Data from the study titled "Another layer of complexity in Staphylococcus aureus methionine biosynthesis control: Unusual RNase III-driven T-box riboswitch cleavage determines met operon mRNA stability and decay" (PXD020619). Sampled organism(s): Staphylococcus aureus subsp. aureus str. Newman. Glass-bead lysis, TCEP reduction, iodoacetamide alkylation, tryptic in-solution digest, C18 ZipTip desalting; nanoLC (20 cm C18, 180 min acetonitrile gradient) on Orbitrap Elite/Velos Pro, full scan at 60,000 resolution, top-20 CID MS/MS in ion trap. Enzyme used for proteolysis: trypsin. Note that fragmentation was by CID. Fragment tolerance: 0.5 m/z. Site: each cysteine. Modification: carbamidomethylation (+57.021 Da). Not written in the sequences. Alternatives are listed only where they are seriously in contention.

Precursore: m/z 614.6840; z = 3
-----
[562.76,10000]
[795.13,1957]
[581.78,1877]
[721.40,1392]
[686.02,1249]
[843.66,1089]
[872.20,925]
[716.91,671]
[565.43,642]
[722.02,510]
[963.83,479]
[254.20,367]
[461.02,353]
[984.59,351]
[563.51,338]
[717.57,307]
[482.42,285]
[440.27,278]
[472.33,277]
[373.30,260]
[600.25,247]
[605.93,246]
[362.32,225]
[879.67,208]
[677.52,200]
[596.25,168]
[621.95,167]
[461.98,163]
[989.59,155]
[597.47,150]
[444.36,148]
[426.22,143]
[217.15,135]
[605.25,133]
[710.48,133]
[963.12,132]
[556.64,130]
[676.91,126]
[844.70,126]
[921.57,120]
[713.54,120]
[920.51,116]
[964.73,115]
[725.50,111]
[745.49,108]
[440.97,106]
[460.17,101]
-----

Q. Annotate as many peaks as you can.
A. 440.27 [y4], 482.42 [y10++], 565.43 [y11++ +R[+10.0083]], 686.02 [y13++ +QL], 843.66 [y16++ +PFA], 562.76 [y16+++], 872.20 [y17++ +G], 581.78 [y17+++], 472.33 [b5], 600.25 [b6 +Q], 879.67 [b8 +LR[+10.0083]], 373.30 [a4], 721.40 [y7-NH3 or y14++], 795.13 [y15++ or b16++]

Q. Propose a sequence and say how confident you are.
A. VGPFAQLR[+10.0083]PGAQLGADVK[+8.0142] (high)